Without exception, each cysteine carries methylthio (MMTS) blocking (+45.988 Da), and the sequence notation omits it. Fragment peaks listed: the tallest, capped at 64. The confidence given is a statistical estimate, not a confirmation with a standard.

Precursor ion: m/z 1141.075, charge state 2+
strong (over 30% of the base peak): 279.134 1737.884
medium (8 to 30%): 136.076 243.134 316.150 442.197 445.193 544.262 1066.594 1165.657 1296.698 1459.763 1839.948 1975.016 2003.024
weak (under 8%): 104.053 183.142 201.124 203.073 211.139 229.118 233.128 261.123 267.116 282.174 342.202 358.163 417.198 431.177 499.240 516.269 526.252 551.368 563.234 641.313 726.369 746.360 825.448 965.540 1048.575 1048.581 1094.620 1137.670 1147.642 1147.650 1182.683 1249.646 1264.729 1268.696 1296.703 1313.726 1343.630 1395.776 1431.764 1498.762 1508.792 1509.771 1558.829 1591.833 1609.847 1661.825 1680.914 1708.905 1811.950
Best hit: SDLEVPIAIRPTSETVMYPY
Confidence: near certain, 99%
Close rivals: none
Modifications: none
Matched intensity: 67%
Bonds covered: 11 of 19
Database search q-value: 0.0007
Order not fixed by the main ion series: S1-L3, I7-I9, P11-E14, P19-Y20
Marked peaks:
279.134: y2
442.197: y3
1343.630: y11
1737.884: y15
316.150: b3
445.193: b4
544.262: b5
641.313: b6
1094.620: b10
1508.792: b14
1609.847: b15
1708.905: b16
1839.948: b17
2003.024: b18
261.123: y2-H2O
526.252: b5-H2O
1591.833: b15-H2O
417.198: a4
516.269: a5
1680.914: a16
1811.950: a17
1975.016: a18
201.124: int. TV
229.118: int. DL
243.134: int. LE
342.202: int. LEV
358.163: int. DLE
551.368: int. PIAIR
104.053: imm. M
136.076: imm. Y

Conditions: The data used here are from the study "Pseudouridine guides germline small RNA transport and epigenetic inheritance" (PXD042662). In terms of species, the sample is from Arabidopsis thaliana. Conditions of this sample: extract: anti-GFP immunoprecipitation. Proteolysis was carried out with trypsin. These spectra were measured on Orbitrap Exploris 480.